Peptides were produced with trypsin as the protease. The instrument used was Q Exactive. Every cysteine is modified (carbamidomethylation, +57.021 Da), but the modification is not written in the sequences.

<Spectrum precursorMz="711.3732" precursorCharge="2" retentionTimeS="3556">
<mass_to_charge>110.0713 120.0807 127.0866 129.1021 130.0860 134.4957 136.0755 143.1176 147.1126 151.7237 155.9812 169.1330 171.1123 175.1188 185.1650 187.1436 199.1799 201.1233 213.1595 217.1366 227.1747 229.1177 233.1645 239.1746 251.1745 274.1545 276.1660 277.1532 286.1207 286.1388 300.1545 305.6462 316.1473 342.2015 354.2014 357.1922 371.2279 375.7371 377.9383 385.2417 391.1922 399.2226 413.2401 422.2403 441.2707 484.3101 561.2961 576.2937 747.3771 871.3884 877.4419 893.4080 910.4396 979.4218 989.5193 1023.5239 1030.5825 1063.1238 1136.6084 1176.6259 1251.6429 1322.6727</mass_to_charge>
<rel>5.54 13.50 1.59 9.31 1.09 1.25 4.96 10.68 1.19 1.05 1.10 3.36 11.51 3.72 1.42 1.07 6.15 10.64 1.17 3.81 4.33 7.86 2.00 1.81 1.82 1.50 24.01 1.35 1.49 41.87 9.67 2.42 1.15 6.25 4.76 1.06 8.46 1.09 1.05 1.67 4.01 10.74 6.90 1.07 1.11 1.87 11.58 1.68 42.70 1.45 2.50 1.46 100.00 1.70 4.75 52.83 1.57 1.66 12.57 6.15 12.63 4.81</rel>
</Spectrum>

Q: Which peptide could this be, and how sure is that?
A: VADLLYWK(ac)DTR [secure]

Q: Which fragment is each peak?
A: immonium Y (136.0755); a2 (143.1176); b2 (171.1123); y1 (175.1188); internal-LL-CO (199.1799); internal-DL-CO (201.1233); internal-LL (227.1747); internal-DL (229.1177); y2 (276.1660); internal-LY (277.1532); b3 (286.1388); internal-ADL (300.1545); internal-DLL (342.2015); internal-WK(ac) (357.1922); a4 (371.2279); y3 (391.1922); b4 (399.2226); internal-ADLL (413.2401); y4 (561.2961); y5 (747.3771); y6-NH3 (893.4080); y6 (910.4396); y7 (1023.5239); y8 (1136.6084); y9 (1251.6429); y10 (1322.6727)

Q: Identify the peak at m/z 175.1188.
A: Peak at m/z 175.1188, assigned y1: the last residue (R), charge 1+.

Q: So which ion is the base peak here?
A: m/z 910.4396 = y6; the last 6 residues (YWKDTR), charge 1+.

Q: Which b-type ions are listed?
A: b2, b3 and b4.